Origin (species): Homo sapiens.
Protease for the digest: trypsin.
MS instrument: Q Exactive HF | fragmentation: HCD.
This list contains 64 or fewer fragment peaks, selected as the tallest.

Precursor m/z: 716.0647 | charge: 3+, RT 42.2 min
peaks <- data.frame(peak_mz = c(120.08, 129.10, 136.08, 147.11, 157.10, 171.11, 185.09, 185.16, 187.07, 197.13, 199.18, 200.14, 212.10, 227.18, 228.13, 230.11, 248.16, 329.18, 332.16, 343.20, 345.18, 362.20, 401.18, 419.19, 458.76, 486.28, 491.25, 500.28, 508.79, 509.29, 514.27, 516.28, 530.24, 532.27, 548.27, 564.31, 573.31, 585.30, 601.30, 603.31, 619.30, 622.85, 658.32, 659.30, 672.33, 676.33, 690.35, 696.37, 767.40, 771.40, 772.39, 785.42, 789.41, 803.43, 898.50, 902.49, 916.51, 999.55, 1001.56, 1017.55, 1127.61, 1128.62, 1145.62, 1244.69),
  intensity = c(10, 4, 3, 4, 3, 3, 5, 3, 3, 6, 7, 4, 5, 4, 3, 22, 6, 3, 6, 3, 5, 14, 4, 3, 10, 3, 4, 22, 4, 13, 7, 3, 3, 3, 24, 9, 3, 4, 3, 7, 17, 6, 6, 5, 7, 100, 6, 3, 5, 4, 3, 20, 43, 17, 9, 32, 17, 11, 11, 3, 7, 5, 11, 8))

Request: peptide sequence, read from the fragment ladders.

The 3+ precursor ion, m/z 716.0647, has neutral mass 2145.172 Da.

y ions in order from the C-terminus, measured from water plus a proton (19.018):
y1 147.11: +128.09 = K
y2 248.16: +101.05 = T
y3 362.20: +114.04 = N
y4 491.25: +129.05 = E
y5 548.27: +57.02 = G
y6 619.30: +71.03 = A
y7 676.33: +57.03 = G
y8 789.41: +113.08 = L/I
y9 902.49: +113.08 = L/I
y10 1001.56: +99.07 = V
End of the y ladder to MH+: 1144.62 = an unassigned stretch

b ions: N-terminus first, starting mass one proton (1.007):
b2 185.09: +184.08 = a gap that fits P + S (order open)
b3 332.16: +147.07 = F
b4 419.19: +87.03 = S
b5 532.27: +113.08 = L/I
b6 603.31: +71.04 = A
b7 690.35: +87.04 = S
b8 803.43: +113.08 = L/I
b9 916.51: +113.08 = L/I
b11 1145.62: +229.11 = a gap that fits Q + T (order open)
b12 1244.69: +99.07 = V

Partial sequence: (184.08 Da)FSLASLL(229.11 Da)VLLGAGENTK. L is written for L/I.

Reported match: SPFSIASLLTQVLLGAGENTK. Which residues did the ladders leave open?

184.08 Da is SP, whose residues add up to 184.085.
229.11 Da is TQ, whose residues add up to 229.106.
Whole peptide: calculated 2145.168 Da, measured 2145.172.

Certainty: almost certain
Ions assigned: 120.08 [imm. F] | 129.10 [y1-H2O] | 147.11 [y1] | 157.10 [a2] | 171.11 [internal-LG] | 185.09 [b2] | 187.07 [internal-GE] | 199.18 [internal-LL-CO] | 200.14 [internal-QV-CO] | 212.10 [internal-TQ-H2O] | 227.18 [internal-LL] | 228.13 [internal-QV] | 230.11 [internal-TQ] | 248.16 [y2] | 329.18 [internal-TQV] | 332.16 [b3] | 343.20 [internal-LTQ] | 345.18 [y3-NH3] | 362.20 [y3] | 401.18 [b4-H2O] | 419.19 [b4] | 491.25 [y4] | 514.27 [b5-H2O] | 516.28 [internal-PFSIA] | 532.27 [b5] | 548.27 [y5] | 585.30 [b6-H2O] | 601.30 [y6-H2O] | 603.31 [b6] | 619.30 [y6] | 658.32 [y7-H2O] | 659.30 [y7-NH3] | 672.33 [b7-H2O] | 676.33 [y7] | 690.35 [b7] | 771.40 [y8-H2O] | 772.39 [y8-NH3] | 785.42 [b8-H2O] | 789.41 [y8] | 803.43 [b8] | 898.50 [b9-H2O] | 902.49 [y9] | 916.51 [b9] | 999.55 [b10-H2O] | 1001.56 [y10] | 1127.61 [b11-H2O] | 1145.62 [b11] | 1244.69 [b12]